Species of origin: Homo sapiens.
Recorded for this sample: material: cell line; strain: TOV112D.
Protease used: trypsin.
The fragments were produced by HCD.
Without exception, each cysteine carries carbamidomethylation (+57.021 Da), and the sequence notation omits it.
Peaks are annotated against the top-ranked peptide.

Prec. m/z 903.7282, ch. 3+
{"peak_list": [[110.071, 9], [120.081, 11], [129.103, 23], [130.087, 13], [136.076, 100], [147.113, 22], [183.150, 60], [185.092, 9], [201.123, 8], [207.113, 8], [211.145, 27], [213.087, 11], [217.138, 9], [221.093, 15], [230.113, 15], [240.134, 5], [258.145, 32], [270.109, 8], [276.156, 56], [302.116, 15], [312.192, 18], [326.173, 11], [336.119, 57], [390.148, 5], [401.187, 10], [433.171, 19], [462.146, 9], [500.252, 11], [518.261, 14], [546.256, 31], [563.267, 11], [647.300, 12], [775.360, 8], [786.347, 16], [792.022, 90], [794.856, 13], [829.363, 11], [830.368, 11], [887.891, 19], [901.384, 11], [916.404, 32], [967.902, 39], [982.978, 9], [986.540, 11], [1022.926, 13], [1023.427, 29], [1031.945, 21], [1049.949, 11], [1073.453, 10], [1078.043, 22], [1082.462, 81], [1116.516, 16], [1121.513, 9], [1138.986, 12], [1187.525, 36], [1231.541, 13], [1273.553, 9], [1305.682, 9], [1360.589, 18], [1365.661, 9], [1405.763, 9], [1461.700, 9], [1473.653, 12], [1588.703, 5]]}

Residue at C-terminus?
Lysine [K].

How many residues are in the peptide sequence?
The peptide has 23 residues.

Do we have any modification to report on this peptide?
No, none.

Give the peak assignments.
- 147.113: y1
- 276.156: y2
- 563.267: y5
- 829.363: y7
- 916.404: y8
- 1116.516: y10
- 1231.541: y11
- 1360.589: y12
- 1473.653: y13
- 1588.703: y14
- 794.856: y14++
- 887.891: y15++
- 967.902: y16++
- 1031.945: y17++
- 1082.462: y18++
- 1138.986: y19++
- 1187.525: y20++
- 792.022: y20+++
- 830.368: y21+++
- 1273.553: y22++
- 221.093: b2
- 336.119: b3
- 433.171: b4
- 546.256: b5
- 647.300: b6
- 775.360: b7
- 129.103: y1-H2O
- 130.087: y1-NH3
- 258.145: y2-H2O
- 786.347: y14-NH3++
- 1022.926: y17-H2O++
- 1023.427: y17-NH3++
- 1073.453: y18-H2O++
- 518.261: a5
- 183.150: internal-PI-CO
- 185.092: internal-DP-CO
- 201.123: internal-SI
- 211.145: internal-PI
- 213.087: internal-DP
- 230.113: internal-TQ
- 270.109: internal-GDP
- 302.116: internal-WD
- 312.192: internal-PIT
- 326.173: internal-DPI
- 462.146: internal-CWD
- 110.071: H immonium
- 136.076: Y immonium

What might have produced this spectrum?
#1 YGDPITQCWDIEDSISHETADEK, probability 0.99